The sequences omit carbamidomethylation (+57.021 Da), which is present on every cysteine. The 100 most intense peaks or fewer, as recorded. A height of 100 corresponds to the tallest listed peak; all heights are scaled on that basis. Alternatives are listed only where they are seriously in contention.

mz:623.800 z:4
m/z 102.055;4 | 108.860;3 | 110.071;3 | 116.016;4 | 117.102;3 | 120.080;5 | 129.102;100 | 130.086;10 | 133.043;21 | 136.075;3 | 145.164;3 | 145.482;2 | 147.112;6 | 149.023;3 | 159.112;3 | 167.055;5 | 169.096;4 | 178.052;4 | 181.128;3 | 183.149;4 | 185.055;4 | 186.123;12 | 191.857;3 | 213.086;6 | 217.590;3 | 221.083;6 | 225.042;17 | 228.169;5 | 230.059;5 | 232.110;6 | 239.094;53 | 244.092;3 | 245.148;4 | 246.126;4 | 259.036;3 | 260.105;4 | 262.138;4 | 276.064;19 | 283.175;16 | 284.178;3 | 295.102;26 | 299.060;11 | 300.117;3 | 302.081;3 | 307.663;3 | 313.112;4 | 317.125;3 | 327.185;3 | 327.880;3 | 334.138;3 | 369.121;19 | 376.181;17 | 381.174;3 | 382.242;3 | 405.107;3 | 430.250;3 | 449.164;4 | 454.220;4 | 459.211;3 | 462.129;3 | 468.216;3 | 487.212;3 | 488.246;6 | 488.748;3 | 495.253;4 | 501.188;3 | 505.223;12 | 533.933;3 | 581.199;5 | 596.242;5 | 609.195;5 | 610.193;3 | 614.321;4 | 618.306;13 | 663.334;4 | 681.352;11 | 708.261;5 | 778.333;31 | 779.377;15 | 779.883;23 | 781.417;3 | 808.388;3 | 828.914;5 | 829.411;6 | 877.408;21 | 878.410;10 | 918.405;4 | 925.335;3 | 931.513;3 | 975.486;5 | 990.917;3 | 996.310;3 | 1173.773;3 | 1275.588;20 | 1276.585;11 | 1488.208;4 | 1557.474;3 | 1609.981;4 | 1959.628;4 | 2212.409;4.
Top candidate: CDEGFVKVPGKPDSVVCLENDK [99%]
Theoretical neutral mass: 2491.1723 Da
Intensity explained: 55%
Bond coverage: 15 of 21
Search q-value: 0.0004
Neutral mass: 2491.171 Da
Order taken from the database: C1-D2, P9-K11, P12-V15
Fragment assignments: 129.10 y1-H2O, 778.33 y6, 779.88 y14++ 13C, 133.04 a1, 877.41 y7, 1275.59 y11, 276.06 b2, 376.18 y3, 283.18 internal PGK, 779.38 y14++, 618.31 y5, 505.22 y4, 1276.59 y11 13C, 878.41 y7 13C, 130.09 y1-NH3, 829.41 y15++ 13C, 147.11 y1, 120.08 immonium F, 708.26 b6, 609.20 b5, 581.20 a5, 828.91 y15++, 262.14 y2, 102.06 immonium E, 495.25 internal PGKPD, 918.41 b8-NH3, 449.16 internal DEGF, 487.21 y4-H2O, 808.39 b15++, 462.13 b4, 468.22 b8++, 405.11 b3, 610.19 b5 13C, 300.12 internal PDS, 382.24 internal KVPG, 459.21 b8-H2O++, 334.14 internal EGF, 284.18 internal PGK 13C

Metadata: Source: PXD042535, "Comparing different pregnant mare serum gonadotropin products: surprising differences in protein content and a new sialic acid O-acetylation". Sample: Equus caballus. Sample conditions: material: pregnant mare serum gonadotropin product; product: company D. Peptides were generated by digestion with trypsin. Acquisition instrument: Q Exactive.